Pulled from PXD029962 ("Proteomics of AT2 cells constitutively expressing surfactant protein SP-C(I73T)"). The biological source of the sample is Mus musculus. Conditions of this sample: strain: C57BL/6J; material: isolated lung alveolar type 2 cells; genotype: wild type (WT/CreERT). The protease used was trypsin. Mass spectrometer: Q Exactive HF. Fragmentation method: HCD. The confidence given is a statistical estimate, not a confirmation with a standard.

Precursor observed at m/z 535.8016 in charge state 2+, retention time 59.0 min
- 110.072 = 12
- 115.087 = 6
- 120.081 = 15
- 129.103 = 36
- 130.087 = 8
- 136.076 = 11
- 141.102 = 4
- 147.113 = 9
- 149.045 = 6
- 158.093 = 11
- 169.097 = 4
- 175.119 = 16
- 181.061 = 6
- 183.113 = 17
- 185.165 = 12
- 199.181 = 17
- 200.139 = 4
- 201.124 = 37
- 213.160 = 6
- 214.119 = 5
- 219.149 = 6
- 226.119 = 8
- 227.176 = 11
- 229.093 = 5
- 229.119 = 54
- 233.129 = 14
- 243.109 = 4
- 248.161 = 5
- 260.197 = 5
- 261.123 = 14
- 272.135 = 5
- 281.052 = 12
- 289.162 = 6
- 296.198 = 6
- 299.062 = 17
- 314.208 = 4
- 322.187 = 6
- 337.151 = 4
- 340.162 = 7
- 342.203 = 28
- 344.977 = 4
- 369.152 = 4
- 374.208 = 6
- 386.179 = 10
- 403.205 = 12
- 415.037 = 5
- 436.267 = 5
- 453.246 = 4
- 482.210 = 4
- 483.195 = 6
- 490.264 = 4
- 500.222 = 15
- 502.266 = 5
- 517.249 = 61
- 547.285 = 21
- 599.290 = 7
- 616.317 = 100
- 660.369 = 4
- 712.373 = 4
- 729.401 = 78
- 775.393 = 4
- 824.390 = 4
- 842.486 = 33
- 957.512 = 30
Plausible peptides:
1) IDILVNNGGR, probability 0.99
Calculated monoisotopic mass: 1069.5880 Da
Precursor mass error: +0.6 ppm
Share of listed intensity explained: 63%
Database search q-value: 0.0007
Protein match: Dehydrogenase/reductase SDR family member 7 (Dhrs7, Q9CXR1)
Residues: 132-141
Species: Mus musculus
Neutral mass: 1069.589 Da
Order taken from the database: none
Peak assignments:
616.32,y6
729.40,y7
517.25,y5
229.12,b2
201.12,a2
842.49,y8
957.51,y9
342.20,b3
199.18,internal IL-CO
175.12,y1
500.22,y5-NH3
185.17,internal LV-CO
403.21,y4
158.09,y1-NH3
227.18,internal IL
386.18,y4-NH3
599.29,y6-NH3
289.16,y3
213.16,internal LV
214.12,internal VN
272.14,y3-NH3
229.09,internal NN
712.37,y7-NH3
314.21,a3
Probable second peptide in the scan: TKPYIQVDIGGGQTK [z=3] - y1 147.11, y2 248.16, b4 490.26, y6 547.29, y7 660.37, y8 775.39